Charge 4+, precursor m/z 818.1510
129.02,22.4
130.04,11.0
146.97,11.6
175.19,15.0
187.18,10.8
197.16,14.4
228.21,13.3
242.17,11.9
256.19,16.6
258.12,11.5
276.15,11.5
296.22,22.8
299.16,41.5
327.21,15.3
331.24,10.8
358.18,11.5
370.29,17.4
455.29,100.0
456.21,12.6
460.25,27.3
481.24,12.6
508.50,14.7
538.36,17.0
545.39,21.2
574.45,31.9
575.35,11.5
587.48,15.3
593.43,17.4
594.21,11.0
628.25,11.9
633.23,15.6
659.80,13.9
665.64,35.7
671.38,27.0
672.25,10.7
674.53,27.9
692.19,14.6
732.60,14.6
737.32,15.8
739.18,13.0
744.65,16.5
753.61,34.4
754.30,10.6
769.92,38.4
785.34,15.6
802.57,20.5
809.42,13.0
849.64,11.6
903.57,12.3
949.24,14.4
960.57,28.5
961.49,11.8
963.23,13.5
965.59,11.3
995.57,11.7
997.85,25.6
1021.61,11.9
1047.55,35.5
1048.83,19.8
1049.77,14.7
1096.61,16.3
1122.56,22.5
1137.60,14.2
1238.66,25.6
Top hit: GS(+79.97)PTRPNPPVRNLHQSGFSLSGTQVDEGVR [60%]; GSPT(+79.97)RPNPPVRNLHQSGFSLSGTQVDEGVR [30%]
The peaks do not settle the modification site.
From protein: Dihydropyrimidinase-related protein 3 (Dpysl3, Q62188)
Marked peaks, taking the likeliest candidate: y1 at 175.19 | a2 at 197.16 | y2-H2O at 256.19 | y3 at 331.24 | y4 at 460.25 | b5-H3PO4 or y9++ at 481.24 | b16-H3PO4+++ at 574.45 | y6 at 674.53 | b14-H3PO4++ at 753.61 | y15++ at 769.92 | y7 at 802.57 | y8 at 903.57 | y9 at 960.57 | y9 iso1 at 961.49 | b18-H3PO4++ at 963.23 | y10 at 1047.55

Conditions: The sample originates from Mus musculus. Recorded on Orbitrap Fusion Lumos. Fragments were measured at unit resolution, so match them within 0.5 m/z.